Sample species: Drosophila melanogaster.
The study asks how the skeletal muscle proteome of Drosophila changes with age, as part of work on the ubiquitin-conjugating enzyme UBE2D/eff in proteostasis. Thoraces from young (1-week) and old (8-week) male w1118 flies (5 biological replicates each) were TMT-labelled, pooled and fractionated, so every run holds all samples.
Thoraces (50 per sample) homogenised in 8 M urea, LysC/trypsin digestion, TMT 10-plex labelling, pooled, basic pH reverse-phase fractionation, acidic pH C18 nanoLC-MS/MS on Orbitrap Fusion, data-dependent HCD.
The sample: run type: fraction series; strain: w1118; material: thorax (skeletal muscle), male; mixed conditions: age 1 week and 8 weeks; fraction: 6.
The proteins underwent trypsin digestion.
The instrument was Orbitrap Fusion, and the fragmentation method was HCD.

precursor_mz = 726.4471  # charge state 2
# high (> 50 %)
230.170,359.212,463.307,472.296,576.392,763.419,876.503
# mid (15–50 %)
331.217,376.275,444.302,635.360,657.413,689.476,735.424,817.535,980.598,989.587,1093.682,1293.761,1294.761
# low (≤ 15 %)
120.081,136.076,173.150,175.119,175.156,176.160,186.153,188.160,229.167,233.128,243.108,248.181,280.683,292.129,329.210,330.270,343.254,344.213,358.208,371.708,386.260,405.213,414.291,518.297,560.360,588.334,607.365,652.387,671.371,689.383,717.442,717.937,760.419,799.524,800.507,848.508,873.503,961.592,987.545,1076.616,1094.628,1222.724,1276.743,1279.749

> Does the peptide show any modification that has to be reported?
Yes, it is modified: a TMT 6/10/11-plex tag on the N-terminus and a TMT 6/10/11-plex tag on K8.

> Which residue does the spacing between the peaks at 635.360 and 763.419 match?
For a gap of 128.059, the match is glutamine (Q), with residue mass 128.059.

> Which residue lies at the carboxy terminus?
K = lysine.

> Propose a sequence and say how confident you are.
  [TMT6plex]-EIYQLLSK[TMT6plex] (0.99)

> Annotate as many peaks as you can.
136.076 immonium Y | 230.170 tag ion | 292.129 internal-YQ | 331.217 a1 | 359.212 b1 | 376.275 y1 | 405.213 internal-IYQ | 444.302 a2 | 463.307 y2 | 472.296 b2 | 518.297 internal-IYQL | 576.392 y3 | 607.365 a3 | 635.360 b3 | 689.476 y4 | 717.442 parent-18^2 | 717.937 parent-17^2 | 735.424 a4 | 763.419 b4 | 799.524 y5-18 | 800.507 y5-17 | 817.535 y5 | 848.508 a5 | 876.503 b5 | 961.592 a6 | 980.598 y6 | 989.587 b6 | 1076.616 b7 | 1093.682 y7

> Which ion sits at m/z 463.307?
The peak at m/z 463.307 is the ion y2, which here means the last 2 residues (SK), charge 1+.